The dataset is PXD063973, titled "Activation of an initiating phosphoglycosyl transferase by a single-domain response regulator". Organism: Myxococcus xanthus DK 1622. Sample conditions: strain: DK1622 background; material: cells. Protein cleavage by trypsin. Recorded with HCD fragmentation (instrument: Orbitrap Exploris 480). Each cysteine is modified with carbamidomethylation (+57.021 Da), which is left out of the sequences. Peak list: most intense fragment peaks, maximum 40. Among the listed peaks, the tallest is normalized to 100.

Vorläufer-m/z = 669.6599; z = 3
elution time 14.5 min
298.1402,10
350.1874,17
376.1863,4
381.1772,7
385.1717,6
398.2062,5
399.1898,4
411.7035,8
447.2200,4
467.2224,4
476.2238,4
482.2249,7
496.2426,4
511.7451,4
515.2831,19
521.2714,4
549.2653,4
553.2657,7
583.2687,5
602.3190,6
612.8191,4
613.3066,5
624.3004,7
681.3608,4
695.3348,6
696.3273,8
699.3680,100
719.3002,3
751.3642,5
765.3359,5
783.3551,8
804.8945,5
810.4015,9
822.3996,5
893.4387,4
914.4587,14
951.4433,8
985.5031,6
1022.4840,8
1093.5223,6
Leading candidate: EAPTPAESPAAASQPSPAEAK
Est. probability: 0.99
Monoisotopic mass: 2005.9593 Da
Precursor mass error: -0.7 ppm
Backbone bonds with an ion: 11 of 20
Protein's organism: Myxococcus xanthus
Measured neutral mass: 2005.958 Da
Residues whose order the peaks leave open: E1-P3, A6-E7, P9-A10, S13-Q14, P17-K21
Fragment ions:
  699.3680 y7
  515.2831 y5
  350.1874 y7²⁺
  914.4587 y9
  298.1402 b3
  810.4015 y8-NH3
  951.4433 b10
  783.3551 b8
  1022.4840 b11
  696.3273 b7
  381.1772 b4-H2O
  482.2249 int PAESP
  553.2657 int PAESPA
  602.3190 y6
  385.1717 int PAES
  985.5031 y10
  1093.5223 b12
  765.3359 b8-H2O
  398.2062 int PAAAS
  804.8945 y17²⁺
  612.8191 y13²⁺
  399.1898 b4
  681.3608 y7-H2O
  549.2653 b6-H2O
  496.2426 b5